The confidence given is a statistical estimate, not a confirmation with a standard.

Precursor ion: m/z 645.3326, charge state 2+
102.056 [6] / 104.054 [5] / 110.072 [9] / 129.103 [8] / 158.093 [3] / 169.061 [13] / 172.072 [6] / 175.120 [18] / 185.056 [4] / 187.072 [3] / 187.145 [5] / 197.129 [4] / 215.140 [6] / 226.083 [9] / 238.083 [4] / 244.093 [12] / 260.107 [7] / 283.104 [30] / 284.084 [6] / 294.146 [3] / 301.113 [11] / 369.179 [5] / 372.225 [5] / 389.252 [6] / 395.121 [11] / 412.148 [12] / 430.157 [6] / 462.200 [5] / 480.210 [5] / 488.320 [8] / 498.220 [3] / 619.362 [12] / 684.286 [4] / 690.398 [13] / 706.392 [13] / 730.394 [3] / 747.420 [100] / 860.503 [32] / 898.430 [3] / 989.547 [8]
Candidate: EGNEIGAMVTLR
Reliability: firm
Competing matches: n/a
PTMs: none
Formula: C53H92N16O19S
Monoisotopic mass: 1288.6445 Da
Mass error: +4.7 ppm
Matched intensity: 80%
Bond coverage: 9 of 11
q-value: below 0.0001
Measured neutral mass: 1288.651 Da
Fragment ions: y7 at 747.42, y8 at 860.50, b3-H2O at 283.10, y1 at 175.12, y6 at 690.40, b2-H2O at 169.06, int NE at 244.09, y5 at 619.36, b4-H2O at 412.15, b3 at 301.11, int NE-H2O at 226.08, y9 at 989.55, y4 at 488.32, int GAM at 260.11, a1 at 102.06, y3 at 389.25, b4 at 430.16, int GN at 172.07, int TL at 215.14, int TL-CO at 187.15, imm M at 104.05, y3-NH3 at 372.23, int TL-H2O at 197.13, y7-NH3 at 730.39, y1-NH3 at 158.09, b2 at 187.07

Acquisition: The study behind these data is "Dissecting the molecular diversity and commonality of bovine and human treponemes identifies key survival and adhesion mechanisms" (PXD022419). Conditions of this sample: material: cell pellet. Cleavage enzyme: trypsin. Instrument used: Q Exactive.